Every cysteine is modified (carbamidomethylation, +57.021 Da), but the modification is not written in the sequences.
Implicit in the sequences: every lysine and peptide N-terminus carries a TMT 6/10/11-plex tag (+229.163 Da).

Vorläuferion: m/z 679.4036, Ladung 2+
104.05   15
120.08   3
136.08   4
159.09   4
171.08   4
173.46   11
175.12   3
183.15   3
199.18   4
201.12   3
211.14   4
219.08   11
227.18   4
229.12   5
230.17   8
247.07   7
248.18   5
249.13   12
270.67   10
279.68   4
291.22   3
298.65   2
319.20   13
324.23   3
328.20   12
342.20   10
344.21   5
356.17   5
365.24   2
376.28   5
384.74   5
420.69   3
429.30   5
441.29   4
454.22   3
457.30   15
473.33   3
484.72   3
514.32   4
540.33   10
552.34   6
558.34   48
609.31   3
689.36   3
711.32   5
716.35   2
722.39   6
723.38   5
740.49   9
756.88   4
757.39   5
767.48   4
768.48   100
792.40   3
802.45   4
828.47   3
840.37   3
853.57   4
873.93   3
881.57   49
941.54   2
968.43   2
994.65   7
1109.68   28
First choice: NITPLLLDMV - very high, 99%
Mods: only the fixed ones
Elemental formula: C59[13C]4H109N12[15N]O17S
Calculated mass: 1356.7890 Da
Mass error: +2.7 ppm
Share of listed intensity explained: 68%
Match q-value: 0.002
Measured neutral mass: 1356.793 Da
Cleavage: one end was not made by the enzyme
Annotation: Imm-M 104.05 | int PL-CO 183.15 | int LL-CO 199.18 | int LD-CO 201.12 | int PL 211.14 | int DM-CO 219.08 | int LL 227.18 | int LD 229.12 | intact tag 230.17 | int DM 247.07 | y2 249.13 | int PLL 324.23 | int LLD 342.20 | b1 344.21 | a2 429.30 | b2 457.30 | b3-H2O 540.33 | int PLLLD 552.34 | b3 558.34 | a5 740.49 | b5 768.48 | a6 853.57 | b6 881.57 | b7 994.65 | b8 1109.68

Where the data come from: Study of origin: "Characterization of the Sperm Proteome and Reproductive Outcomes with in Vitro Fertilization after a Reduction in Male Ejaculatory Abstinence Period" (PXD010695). The material is from Homo sapiens. Conditions of this sample: material: sperm from semen; clinical group: normal. Peptides were produced with trypsin as the protease. Fragmentation by HCD; spectra measured on Orbitrap Fusion.